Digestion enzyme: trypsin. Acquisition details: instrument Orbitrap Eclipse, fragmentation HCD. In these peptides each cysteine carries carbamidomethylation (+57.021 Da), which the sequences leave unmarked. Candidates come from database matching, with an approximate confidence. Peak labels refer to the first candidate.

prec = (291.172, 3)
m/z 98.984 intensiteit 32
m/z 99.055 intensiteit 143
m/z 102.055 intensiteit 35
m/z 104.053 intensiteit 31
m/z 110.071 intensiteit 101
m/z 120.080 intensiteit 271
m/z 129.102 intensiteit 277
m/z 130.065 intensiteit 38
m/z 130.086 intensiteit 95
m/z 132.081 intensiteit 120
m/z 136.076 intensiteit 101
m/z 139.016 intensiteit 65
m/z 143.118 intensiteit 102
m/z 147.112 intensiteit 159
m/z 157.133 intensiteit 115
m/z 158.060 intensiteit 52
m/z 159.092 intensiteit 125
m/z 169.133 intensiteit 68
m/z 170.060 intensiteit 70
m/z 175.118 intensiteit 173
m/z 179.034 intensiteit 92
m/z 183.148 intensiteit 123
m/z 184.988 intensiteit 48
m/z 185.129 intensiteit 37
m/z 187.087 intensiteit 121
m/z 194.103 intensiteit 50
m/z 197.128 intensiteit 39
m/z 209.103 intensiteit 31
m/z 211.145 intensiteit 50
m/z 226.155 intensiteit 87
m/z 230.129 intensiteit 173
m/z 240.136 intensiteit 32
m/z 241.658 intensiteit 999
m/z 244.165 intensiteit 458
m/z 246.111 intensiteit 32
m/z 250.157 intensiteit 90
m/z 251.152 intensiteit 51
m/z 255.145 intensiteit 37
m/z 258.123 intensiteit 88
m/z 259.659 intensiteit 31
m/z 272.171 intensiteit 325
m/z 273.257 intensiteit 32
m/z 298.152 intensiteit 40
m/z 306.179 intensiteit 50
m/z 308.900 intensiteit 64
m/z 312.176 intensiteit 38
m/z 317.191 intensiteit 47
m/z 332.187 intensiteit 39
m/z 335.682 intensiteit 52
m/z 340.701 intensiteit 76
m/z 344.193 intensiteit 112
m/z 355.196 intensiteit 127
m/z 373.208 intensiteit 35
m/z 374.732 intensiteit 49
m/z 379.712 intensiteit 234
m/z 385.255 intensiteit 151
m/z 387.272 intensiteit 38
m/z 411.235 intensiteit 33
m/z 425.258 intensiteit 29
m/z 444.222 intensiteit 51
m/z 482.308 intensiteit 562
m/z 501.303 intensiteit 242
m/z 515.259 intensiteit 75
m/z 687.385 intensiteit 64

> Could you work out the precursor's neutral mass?
It comes to 870.494 Da, via (m/z − 1.00728) × 3.

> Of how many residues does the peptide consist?
Peptide length = 7 residues.

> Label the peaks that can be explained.
y(2) = 244.165, y(1)-H2O = 129.102, y(4) = 501.303, y(6)++ = 379.712, y(1) = 147.112, y(3)-H2O = 355.196, imm(W) = 159.092, a(2) = 157.133, y(5)++ = 344.193, y(1)-NH3 = 130.086, b(4)++ = 250.157, y(2)-H2O = 226.155, internal-AWKE = 515.259, y(5) = 687.385, y(5)-NH3++ = 335.682, y(4)++ = 251.152, internal-WKE = 444.222, b(2) = 185.129, y(3) = 373.208, imm(E) = 102.055

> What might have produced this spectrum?
LAWKEPK [firm]

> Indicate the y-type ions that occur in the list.
y1, y2, y3, y4, y5 and y6.